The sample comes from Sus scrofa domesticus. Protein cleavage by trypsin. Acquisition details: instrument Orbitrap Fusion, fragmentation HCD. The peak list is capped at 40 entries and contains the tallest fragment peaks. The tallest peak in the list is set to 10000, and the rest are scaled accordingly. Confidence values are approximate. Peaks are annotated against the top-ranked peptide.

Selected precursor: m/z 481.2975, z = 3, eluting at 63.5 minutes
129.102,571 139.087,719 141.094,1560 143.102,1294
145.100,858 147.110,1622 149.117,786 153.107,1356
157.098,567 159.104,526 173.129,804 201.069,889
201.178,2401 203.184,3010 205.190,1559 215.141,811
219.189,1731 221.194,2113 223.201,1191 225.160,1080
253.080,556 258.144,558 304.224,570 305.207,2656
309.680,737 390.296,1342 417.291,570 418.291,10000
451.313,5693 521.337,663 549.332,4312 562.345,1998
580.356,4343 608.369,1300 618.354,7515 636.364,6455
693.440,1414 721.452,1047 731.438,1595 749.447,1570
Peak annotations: 390.296 a1+ | 418.291 b1+ | 451.313 y1+ | 521.337 a2+ | 549.332 b2+ | 562.345 y2-H2O+ | 580.356 y2+ | 608.369 a3+ | 618.354 b3-H2O+ | 636.364 b3+ | 693.440 y3+ | 721.452 a4+ | 731.438 b4-H2O+ | 749.447 b4+
Likeliest peptide: [iTRAQ8plex]-LMSLLEK[iTRAQ8plex]
Assignment confidence: high, 99%
PTMs: an iTRAQ 8-plex tag on the N-terminus and an iTRAQ 8-plex tag on K7; Molecular formula: C51[13C]14H116N14[15N]2O17S; Theoretical neutral mass: 1440.8835 Da; Mass error: -8.9 ppm; Explained intensity: 61%; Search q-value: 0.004; Measured neutral mass: 1440.871 Da; Order not shown by the fragments: none